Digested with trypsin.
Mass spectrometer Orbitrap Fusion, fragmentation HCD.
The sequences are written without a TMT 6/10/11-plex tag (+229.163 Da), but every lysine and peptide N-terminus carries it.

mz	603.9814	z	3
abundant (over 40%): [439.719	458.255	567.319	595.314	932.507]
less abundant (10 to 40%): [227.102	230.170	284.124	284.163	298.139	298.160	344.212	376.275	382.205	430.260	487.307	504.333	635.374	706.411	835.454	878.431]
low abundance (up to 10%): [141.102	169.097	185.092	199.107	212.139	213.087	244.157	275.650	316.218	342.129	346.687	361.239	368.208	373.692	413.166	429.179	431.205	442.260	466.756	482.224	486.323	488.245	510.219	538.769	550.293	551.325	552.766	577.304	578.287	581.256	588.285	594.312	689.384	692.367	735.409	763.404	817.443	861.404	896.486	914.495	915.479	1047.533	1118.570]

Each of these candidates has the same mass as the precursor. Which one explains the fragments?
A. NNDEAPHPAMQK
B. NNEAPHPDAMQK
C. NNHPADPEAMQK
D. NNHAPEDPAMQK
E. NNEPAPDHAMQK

C.

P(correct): 0.99
Peak assignments:
y1 +K 376.275
y2 +Q 504.333
y3 +M 635.374
y4 +A 706.411
y5 +E 835.454
y6 +P 932.507
y6++ 466.756
y7 +D 1047.533
y8 +A 1118.570
b1 +N 344.212
b2 +N 458.255
b3 +H 595.314
b3++ 298.160
b4 +P 692.367
b4++ 346.687
b5 +A 763.404
b5++ 382.205
b6 +D 878.431
b6++ 439.719
b7++ +P 488.245
b8++ +E 552.766
b9++ +A 588.285
y2-H2O 486.323
y2-NH3 487.307
y2-NH3++ 244.157
y4-NH3 689.384
y5-H2O 817.443
y6-H2O 914.495
y6-NH3 915.479
b3-H2O 577.304
b3-NH3 578.287
b5-NH3++ 373.692
b6-NH3 861.404
b6-NH3++ 431.205
a1 316.218
a2 430.260
a3 567.319
a5 735.409
internal PA-CO 141.102
internal PA 169.097
internal DP-CO 185.092
internal PE-CO 199.107
internal DP 213.087
internal PE 227.102
internal PAD 284.124
internal PEA 298.139
internal DPE 342.129
internal ADPE 413.166
internal PEAM 429.179
internal PADPE 510.219
internal PADPEA 581.256
whole tag 230.170